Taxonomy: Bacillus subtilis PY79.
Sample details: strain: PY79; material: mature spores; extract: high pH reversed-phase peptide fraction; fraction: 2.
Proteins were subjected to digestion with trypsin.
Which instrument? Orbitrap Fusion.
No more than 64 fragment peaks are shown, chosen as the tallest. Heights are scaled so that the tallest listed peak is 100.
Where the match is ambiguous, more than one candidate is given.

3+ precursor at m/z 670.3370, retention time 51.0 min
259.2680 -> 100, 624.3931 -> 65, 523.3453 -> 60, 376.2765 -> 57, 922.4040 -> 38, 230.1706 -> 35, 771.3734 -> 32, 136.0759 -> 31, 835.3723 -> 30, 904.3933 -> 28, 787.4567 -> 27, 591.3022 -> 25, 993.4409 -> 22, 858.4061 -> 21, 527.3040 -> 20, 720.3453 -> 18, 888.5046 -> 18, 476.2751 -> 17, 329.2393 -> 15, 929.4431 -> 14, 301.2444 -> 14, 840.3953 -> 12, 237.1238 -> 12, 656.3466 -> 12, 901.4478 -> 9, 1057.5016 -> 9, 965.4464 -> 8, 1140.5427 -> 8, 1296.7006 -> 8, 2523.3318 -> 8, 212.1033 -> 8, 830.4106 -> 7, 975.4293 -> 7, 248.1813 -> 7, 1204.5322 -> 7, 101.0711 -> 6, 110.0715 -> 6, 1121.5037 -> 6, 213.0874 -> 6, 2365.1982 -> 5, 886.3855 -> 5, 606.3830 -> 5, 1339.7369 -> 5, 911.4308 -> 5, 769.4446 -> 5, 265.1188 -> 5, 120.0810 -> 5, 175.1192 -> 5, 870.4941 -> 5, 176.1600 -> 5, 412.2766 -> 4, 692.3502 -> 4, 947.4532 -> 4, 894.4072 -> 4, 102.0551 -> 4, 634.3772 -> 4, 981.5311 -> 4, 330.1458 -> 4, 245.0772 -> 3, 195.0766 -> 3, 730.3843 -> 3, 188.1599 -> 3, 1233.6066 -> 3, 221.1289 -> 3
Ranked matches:
- (tmt)-VM(ox)DEN(deam)SAQTYTFK(tmt) - confident, 99%
Mods: a TMT 6/10/11-plex tag on the N-terminus, oxidation on M2, deamidation on N5 and a TMT 6/10/11-plex tag on K13
Molecular formula: C82[13C]8H139N17[15N]2O30S
Calculated mass: 2007.9865 Da
Error: +1.3 ppm
Share of listed intensity explained: 74%
Bonds covered: 12 of 12
From protein: Dihydrolipoyl dehydrogenase (pdhD, P21880)
Protein positions: 129-141
Neutral mass: 2007.989 Da
Residues whose order the peaks leave open: none
What each peak is: 101.0711 Q immonium, 102.0551 E immonium, 120.0810 F immonium, 136.0759 Y immonium, 230.1706 whole tag, 237.1238 int. TY-CO, 245.0772 int. DE, 265.1188 int. TY, 301.2444 a1+, 329.2393 b1+, 376.2765 y1+, 412.2766 b2-CH4SO+, 476.2751 b2+, 523.3453 y2+, 527.3040 b3-CH4SO+, 591.3022 b3+, 606.3830 y3-H2O+, 624.3931 y3+, 656.3466 b4-CH4SO+, 692.3502 a4+, 720.3453 b4+, 769.4446 y4-H2O+, 771.3734 b5-CH4SO+, 787.4567 y4+, 835.3723 b5+, 858.4061 b6-CH4SO+, 870.4941 y5-H2O+, 888.5046 y5+, 894.4072 a6+, 904.3933 b6-H2O+, 922.4040 b6+, 929.4431 b7-CH4SO+, 965.4464 a7+, 975.4293 b7-H2O+, 993.4409 b7+, 1057.5016 b8-CH4SO+, 1121.5037 b8+, 1204.5322 b9-H2O+